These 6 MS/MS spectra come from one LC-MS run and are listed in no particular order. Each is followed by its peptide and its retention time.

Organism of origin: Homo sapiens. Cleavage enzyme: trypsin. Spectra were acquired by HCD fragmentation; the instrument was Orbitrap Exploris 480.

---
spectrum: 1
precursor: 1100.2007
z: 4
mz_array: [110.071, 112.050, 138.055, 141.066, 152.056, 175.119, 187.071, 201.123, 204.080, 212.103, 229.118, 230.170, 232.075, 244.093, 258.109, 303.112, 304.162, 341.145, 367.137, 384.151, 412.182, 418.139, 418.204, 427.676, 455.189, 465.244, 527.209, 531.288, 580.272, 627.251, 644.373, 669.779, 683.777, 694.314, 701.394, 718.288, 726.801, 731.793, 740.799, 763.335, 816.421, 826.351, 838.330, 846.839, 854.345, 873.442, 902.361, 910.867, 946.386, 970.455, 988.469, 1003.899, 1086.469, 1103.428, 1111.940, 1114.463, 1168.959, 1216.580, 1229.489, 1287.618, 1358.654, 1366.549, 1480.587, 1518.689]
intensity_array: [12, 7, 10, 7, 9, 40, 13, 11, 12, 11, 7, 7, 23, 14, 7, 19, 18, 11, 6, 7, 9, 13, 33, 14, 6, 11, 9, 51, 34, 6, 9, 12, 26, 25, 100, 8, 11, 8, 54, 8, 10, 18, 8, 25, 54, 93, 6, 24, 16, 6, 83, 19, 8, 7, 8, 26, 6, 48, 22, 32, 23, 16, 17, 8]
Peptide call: (tmtpro)-C(cam)DNC(cam)PYN(deam)HNPDQADTDNNGEGDAC(cam)AADIDGDGILNER, 98%
Peak identities:
110.071  immonium H
175.119  y1
187.071  int AD
201.123  int DI-28
204.080  int AC(cam)-28
212.103  int NP
229.118  int DI
232.075  int AC(cam)
244.093  int DQ
258.109  int AAD
303.112  int AC(cam)A
304.162  y2
341.145  int PDQ
367.137  int N(deam)HN
412.182  int PDQA
418.139  int DAC(cam)A
418.204  y3
455.189  int NPDQ
465.244  b1
527.209  int PDQAD
531.288  y4
580.272  b2
627.251  int PYN(deam)HN
644.373  y5
683.777  b8(2+)
694.314  b3
701.394  y6
731.793  b9-18(2+)
740.799  b9(2+)
816.421  y7
826.351  a4
838.330  b11-17(2+)
846.839  b11(2+)
854.345  b4
873.442  y8
902.361  b12-17(2+)
910.867  b12(2+)
946.386  b13(2+)
970.455  y9-18
988.469  y9
1003.899  b14(2+)
1086.469  a6
1103.428  b16-17(2+)
1111.940  b16(2+)
1114.463  b6
1168.959  b17(2+)
1216.580  y11
1229.489  b7
1287.618  y12
1358.654  y13
1366.549  b8
1480.587  b9
1518.689  y14
Elution time: 83.0 minutes

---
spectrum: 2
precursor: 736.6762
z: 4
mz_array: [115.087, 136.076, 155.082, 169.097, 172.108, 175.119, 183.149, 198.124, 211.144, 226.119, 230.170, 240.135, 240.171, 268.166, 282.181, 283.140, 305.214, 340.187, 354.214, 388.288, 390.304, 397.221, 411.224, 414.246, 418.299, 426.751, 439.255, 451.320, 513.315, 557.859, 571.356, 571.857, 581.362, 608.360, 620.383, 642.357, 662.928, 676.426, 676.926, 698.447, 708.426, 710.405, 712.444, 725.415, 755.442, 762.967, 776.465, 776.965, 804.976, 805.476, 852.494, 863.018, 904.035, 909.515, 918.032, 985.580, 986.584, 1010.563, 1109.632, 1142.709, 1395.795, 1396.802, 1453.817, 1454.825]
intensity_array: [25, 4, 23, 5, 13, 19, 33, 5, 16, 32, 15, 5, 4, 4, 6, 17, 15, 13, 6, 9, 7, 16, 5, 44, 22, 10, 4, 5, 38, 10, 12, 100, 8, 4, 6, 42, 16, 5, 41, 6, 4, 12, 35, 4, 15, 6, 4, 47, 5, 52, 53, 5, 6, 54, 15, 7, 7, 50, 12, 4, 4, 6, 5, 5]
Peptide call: (tmtpro)-IYEK(tmtpro)PLAEGPQVTGPIEVPAAR, 99%
Peak identities:
136.076  immonium Y
155.082  int GP
169.097  int PA
175.119  y1
183.149  int PL-28
198.124  int PQ-28
211.144  int PL
226.119  int PQ
240.135  int PAA
268.166  int GPI
282.181  int PLA
283.140  int GPQ
305.214  tag ion
340.187  int PIE
390.304  a1
397.221  y4-17
411.224  int PLAE
414.246  y4
418.299  b1
426.751  y8(2+)
439.255  int PIEV
513.315  y5
571.857  b4(2+)
581.362  b2
620.383  b5(2+)
642.357  y6
676.926  b6(2+)
710.405  b3
712.444  b7(2+)
725.415  int YEK(tmtpro)
755.442  y7
776.965  b8(2+)
805.476  b9(2+)
852.494  y8
909.515  y9
918.032  b11(2+)
1010.563  y10
1109.632  y11
1142.709  b4
Elution time: 103.5 minutes

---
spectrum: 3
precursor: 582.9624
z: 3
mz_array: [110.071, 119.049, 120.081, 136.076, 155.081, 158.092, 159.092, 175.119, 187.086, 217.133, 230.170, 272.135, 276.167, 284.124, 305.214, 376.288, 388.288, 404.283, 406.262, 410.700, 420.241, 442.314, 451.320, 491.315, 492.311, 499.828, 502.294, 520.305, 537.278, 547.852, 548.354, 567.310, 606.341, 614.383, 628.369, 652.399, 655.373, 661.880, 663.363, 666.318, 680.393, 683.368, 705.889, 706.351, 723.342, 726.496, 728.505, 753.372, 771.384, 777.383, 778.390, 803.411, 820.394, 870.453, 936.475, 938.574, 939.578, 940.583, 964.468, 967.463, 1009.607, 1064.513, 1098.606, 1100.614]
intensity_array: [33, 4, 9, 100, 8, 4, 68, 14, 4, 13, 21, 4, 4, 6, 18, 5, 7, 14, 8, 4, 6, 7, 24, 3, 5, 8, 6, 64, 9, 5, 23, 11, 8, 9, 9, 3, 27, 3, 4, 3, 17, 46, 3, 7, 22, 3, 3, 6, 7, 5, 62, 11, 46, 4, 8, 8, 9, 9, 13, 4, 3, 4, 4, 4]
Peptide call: (tmtpro)-TNYPFPGETFNR, 99%
Peak identities:
120.081  immonium F
136.076  immonium Y
155.081  int PG
158.092  y1-17
175.119  y1
272.135  y2-17
284.124  int PGE
305.214  tag ion
406.262  b1
410.700  y7(2+)
492.311  a2
502.294  b2-18
520.305  b2
537.278  y4
655.373  a3
666.318  y5
683.368  b3
723.342  y6
820.394  y7
967.463  y8
1064.513  y9
Elution time: 90.4 minutes

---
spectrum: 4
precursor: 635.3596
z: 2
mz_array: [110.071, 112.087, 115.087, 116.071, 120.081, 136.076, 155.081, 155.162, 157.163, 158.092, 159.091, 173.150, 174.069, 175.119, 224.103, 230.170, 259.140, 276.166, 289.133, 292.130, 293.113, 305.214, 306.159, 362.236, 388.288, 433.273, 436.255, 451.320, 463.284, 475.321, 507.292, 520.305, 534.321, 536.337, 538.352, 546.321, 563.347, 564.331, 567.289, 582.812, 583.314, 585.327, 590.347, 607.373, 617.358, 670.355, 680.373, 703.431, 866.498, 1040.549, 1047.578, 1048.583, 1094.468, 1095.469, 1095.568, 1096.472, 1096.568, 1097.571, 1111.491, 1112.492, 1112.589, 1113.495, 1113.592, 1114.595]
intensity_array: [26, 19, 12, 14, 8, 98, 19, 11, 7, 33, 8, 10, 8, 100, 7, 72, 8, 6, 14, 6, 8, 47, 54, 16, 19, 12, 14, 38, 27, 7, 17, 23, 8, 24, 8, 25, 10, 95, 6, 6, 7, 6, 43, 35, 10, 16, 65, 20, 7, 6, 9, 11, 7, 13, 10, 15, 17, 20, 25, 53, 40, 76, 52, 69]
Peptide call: (tmtpro)-GLDIYQTR, 99%
Peak identities:
112.087  immonium R-17
136.076  immonium Y
158.092  y1-17
175.119  y1
259.140  y2-17
276.166  y2
305.214  tag ion
362.236  b1
475.321  b2
567.289  y4
590.347  b3
680.373  y5
703.431  b4
866.498  b5
Elution time: 78.3 minutes

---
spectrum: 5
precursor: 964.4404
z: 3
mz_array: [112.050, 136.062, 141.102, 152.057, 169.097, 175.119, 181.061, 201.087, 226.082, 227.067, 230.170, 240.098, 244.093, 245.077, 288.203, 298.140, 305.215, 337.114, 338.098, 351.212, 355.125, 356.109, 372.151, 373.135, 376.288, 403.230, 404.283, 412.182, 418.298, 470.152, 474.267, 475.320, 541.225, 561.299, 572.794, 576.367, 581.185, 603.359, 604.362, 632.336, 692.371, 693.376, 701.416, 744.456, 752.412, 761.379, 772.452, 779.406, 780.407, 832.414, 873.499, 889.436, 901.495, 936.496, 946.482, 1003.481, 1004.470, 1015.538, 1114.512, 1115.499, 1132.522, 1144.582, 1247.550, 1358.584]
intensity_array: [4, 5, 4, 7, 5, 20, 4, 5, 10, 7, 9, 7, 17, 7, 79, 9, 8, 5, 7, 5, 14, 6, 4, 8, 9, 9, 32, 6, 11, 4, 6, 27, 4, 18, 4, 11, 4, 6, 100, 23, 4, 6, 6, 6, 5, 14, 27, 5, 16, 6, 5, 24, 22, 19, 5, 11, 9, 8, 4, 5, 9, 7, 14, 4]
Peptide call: (tmtpro)-VAEPAENEQDEQDENGAEASADLR, 99%
Peak identities:
141.102  int PA-28
169.097  int PA
175.119  y1
201.087  int AE
226.082  int EN-18
227.067  int DE-18
244.093  int EN
245.077  int DE
288.203  y2
298.140  int AEP
305.215  tag ion
355.125  int ENE-18
372.151  int NEQ
373.135  int ENE
376.288  a1
403.230  y3
404.283  b1
412.182  int PAEN
474.267  y4
475.320  b2
541.225  int PAENE
561.299  y5
576.367  a3
604.362  b3
632.336  y6
701.416  b4
744.456  a5
761.379  y7
772.452  b5
832.414  y8
873.499  a6
889.436  y9
901.495  b6
1003.481  y10
1015.538  b7
1114.512  y11-18
1115.499  y11-17
1132.522  y11
1144.582  b8
1247.550  y12
1358.584  y13-17
Elution time: 70.0 minutes

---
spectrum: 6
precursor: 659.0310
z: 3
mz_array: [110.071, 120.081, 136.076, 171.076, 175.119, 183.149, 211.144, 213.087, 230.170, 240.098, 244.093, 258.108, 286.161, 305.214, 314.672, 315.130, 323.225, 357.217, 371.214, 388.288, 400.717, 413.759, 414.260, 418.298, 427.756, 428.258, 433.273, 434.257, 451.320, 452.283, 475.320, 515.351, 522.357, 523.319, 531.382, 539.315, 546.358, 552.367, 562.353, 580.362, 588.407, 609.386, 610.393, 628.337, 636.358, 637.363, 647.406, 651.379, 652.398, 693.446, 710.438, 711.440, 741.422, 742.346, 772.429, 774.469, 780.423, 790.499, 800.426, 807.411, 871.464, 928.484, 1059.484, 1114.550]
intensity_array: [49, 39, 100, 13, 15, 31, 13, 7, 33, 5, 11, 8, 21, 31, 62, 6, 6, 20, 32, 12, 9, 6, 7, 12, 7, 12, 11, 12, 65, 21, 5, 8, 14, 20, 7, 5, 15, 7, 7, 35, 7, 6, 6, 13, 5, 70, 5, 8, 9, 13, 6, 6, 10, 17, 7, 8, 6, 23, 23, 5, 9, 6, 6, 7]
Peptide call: (tmtpro)-FANYAGADAPIEK(tmtpro), 99%
Peak identities:
120.081  immonium F
136.076  immonium Y
183.149  int PI-28
211.144  int PI
244.093  int GAD
258.108  int ADA
305.214  tag ion
315.130  int AGAD
451.320  y1
452.283  b1
523.319  b2
562.353  y2-18
580.362  y2
637.363  b3
693.446  y3
772.429  a4
790.499  y4
800.426  b4
871.464  b5
928.484  b6
1114.550  b8
Elution time: 93.6 minutes